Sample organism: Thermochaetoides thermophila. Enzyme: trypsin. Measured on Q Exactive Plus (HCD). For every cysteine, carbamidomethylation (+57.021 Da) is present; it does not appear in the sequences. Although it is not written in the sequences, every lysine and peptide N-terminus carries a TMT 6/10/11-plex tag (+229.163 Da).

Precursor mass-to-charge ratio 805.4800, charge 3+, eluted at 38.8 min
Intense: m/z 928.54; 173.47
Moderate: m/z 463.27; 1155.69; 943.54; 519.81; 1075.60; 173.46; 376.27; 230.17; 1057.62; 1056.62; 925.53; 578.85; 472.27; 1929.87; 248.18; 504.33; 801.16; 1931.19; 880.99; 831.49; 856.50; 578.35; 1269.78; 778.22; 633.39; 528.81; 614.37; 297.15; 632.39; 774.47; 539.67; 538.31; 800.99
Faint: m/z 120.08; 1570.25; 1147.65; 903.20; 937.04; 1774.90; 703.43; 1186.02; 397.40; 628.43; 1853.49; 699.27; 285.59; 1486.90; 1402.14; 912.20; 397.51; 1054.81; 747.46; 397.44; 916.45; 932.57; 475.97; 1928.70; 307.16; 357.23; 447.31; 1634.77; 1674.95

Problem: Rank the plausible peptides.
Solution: {"IALTGGNSLVIAFPGAAQGAK": "90%"}

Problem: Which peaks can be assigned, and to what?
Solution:
- 120.08: imm F
- 230.17: intact tag
- 297.15: internal PGAA
- 376.27: y1
- 447.31: y2
- 504.33: y3
- 538.31: y9 2+
- 628.43: b4
- 632.39: y4
- 703.43: y5
- 774.47: y6
- 831.49: y7
- 856.50: b7
- 925.53: b8-H2O
- 928.54: y8
- 943.54: b8
- 1056.62: b9
- 1057.62: b9 isotope
- 1075.60: y9
- 1155.69: b10